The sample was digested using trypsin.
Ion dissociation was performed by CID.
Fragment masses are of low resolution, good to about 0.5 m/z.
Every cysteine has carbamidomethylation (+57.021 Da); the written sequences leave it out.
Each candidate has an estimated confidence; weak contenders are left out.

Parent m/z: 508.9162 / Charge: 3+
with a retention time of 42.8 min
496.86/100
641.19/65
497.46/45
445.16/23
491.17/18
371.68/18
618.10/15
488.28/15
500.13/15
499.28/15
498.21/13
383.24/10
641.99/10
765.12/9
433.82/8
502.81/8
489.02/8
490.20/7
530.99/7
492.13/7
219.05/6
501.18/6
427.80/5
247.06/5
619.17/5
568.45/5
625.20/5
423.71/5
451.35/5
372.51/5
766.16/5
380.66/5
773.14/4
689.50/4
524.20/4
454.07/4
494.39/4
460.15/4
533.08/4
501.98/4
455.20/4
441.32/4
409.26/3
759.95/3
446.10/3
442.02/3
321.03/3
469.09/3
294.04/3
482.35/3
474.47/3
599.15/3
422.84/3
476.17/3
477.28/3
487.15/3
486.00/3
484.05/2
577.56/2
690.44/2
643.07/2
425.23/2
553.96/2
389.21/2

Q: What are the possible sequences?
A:
* HGEFSTTFSAAIEK (99%)

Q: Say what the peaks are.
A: 460.15 is y4, 618.10 is y6, 765.12 is y7, 383.24 is y7++, 433.82 is y8++, 497.46 is b9++, 641.19 is b6-H2O, 371.68 is b7-H2O++, 445.16 is b8-H2O++, 619.17 is y6 M+1, 641.99 is b6-H2O M+1, 766.16 is y7 M+1

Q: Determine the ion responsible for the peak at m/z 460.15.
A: m/z 460.15, ion y4, the last 4 residues (AIEK), charge 1+.

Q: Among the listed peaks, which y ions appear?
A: y4, y6, y7 and y8.